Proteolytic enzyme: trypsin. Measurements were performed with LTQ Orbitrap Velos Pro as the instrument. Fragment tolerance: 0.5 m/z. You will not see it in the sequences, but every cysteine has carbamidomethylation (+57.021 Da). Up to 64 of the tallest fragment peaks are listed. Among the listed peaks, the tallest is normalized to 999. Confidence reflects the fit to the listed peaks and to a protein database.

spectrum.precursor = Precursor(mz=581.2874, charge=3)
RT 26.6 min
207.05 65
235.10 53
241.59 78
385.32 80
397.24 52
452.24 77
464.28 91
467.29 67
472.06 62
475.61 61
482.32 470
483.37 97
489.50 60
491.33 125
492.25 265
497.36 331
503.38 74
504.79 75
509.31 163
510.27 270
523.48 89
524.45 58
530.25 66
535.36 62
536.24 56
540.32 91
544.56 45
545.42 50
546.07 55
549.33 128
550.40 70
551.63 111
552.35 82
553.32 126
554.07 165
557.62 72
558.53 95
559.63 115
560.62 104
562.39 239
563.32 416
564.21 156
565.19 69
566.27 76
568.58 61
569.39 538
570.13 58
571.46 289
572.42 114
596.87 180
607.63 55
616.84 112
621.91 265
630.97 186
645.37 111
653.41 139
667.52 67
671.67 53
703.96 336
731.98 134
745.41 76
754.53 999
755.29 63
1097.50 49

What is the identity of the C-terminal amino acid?
R (arginine).

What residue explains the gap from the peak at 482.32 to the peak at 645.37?
Measured gap 163.05 versus residue mass 163.06: a match to tyrosine (Y).

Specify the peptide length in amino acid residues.
Peptide length = 14 residues.

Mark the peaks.
y3 +PLR	385.32
y4 +P	482.32
y5 +Y	645.37
y8²⁺ +RDE	523.48
y9²⁺ +M(ox)	596.87
y10²⁺ +L	653.41
y11²⁺ +T	703.96
y12²⁺ +T	754.53
b2 +AY	235.10
b9	1097.50
b9²⁺	549.33
b10²⁺ +Y	630.97
y4-H2O	464.28
b9-H2O²⁺	540.32
b10-H2O²⁺	621.91
a2	207.05
y4 M+1	483.37

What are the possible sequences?
#1 AYTTLM(ox)RDEYPPLR, 99%

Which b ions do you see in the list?
b2, b9 and b10.

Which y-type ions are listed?
y3, y4, y5, y8, y9, y10, y11 and y12.

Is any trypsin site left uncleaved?
The number of missed sites is 1: after R7.

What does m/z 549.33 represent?
m/z 549.33 is identified as b9²⁺, representing the first 9 residues (AYTTLMRDE), charge 2+.